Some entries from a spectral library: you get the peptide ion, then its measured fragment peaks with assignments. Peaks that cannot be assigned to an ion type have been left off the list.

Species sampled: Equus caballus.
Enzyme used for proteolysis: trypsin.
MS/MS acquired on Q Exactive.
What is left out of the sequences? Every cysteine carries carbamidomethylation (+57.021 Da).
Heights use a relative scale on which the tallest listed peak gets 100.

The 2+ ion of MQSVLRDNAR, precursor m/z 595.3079
101.071	14	immonium Q
104.053	100	immonium M
112.087	18	immonium R-NH3
158.092	13	y1-NH3
175.118	78	y1
243.079	13	b2-NH3
246.155	26	y2
260.105	26	b2
329.127	13	b3-H2O
347.138	20	b3
360.198	44	y3
475.225	15	y4
586.303	12	precursor-H2O^2
614.298	16	y5-NH3
727.381	22	y6-NH3
830.415	21	b7
913.483	38	y8-NH3
Match confidence: 99%